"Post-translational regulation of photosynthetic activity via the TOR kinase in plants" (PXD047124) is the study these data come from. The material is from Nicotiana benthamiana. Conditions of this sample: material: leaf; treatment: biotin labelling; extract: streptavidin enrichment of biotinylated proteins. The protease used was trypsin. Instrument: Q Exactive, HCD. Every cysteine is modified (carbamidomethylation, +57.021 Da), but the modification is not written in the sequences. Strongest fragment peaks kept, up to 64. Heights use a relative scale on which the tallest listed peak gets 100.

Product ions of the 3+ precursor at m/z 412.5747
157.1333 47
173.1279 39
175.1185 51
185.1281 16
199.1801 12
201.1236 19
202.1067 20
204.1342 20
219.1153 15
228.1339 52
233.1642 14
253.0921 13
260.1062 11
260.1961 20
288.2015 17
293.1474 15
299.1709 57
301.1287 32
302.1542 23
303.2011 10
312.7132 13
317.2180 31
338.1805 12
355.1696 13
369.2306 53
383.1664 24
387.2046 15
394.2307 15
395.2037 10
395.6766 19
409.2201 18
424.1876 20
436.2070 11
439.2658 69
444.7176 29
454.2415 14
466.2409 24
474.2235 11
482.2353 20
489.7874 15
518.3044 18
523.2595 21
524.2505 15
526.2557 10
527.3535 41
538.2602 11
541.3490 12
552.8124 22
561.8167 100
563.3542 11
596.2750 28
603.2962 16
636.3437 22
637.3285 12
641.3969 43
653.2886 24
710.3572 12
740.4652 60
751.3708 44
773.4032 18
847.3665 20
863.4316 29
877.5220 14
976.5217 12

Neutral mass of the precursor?
It comes to 1234.702 Da, via (m/z − 1.00728) × 3.

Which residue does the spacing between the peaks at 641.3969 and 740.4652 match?
Delta = 99.0683; match: valine (V) (residue mass 99.0684).

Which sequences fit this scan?
ISGTHVNPLGLK - very high

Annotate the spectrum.
173.1279 is a2 | 201.1236 is b2 | 260.1961 is y2 | 317.2180 is y3 | 338.1805 is int THV | 383.1664 is int SGTH | 395.2037 is int GTHV | 439.2658 is y8²⁺ | 489.7874 is y9²⁺ | 518.3044 is y10²⁺ | 527.3535 is y5 | 552.8124 is y11-H2O²⁺ | 561.8167 is y11²⁺ | 641.3969 is y6 | 740.4652 is y7 | 877.5220 is y8 | 976.5217 is b10

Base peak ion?
At m/z 561.8167: y11²⁺, corresponding to the last 11 residues (SGTHVNPLGLK), charge 2+.

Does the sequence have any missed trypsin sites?
It has none.